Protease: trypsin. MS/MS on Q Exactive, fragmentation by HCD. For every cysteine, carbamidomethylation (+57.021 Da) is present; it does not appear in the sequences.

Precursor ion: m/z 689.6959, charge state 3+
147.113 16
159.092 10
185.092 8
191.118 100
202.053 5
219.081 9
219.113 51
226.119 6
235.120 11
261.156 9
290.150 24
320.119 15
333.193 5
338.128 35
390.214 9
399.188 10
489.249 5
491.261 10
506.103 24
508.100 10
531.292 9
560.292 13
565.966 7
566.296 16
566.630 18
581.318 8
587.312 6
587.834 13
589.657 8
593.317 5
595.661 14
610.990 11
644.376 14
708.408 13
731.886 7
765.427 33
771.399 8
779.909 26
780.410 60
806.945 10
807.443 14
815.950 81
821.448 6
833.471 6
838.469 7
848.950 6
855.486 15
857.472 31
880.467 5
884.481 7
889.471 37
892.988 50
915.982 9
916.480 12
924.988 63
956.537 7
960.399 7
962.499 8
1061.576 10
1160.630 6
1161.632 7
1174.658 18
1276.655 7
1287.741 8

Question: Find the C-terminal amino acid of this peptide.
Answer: K, that is, lysine.

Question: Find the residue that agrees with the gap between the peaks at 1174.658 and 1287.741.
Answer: The spacing comes out at 113.083. That corresponds to leucine or isoleucine (L/I), residue mass 113.084.

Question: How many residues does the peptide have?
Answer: 18 amino acid residues.

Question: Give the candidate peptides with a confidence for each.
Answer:
* AFAM(ox)TNQILVERSVTGWK | 99%

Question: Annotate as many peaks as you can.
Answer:
y1: 147.11
y2: 333.19
y3: 390.21
y4: 491.26
y7: 833.47
y8: 962.50
y9: 1061.58
y9²⁺: 531.29
y10: 1174.66
y10²⁺: 587.83
y11: 1287.74
y11²⁺: 644.38
y12²⁺: 708.41
y13²⁺: 765.43
y14²⁺: 815.95
y15²⁺: 889.47
y15³⁺: 593.32
y16²⁺: 924.99
b2: 219.11
b3: 290.15
y14-H2O²⁺: 806.95
y14-NH3²⁺: 807.44
y15-CH4SO²⁺: 857.47
y15-H2O²⁺: 880.47
y16-CH4SO²⁺: 892.99
y16-H2O²⁺: 915.98
y16-NH3²⁺: 916.48
b14-H2O²⁺: 779.91
a2: 191.12
internal AM(ox): 219.08
imm(W): 159.09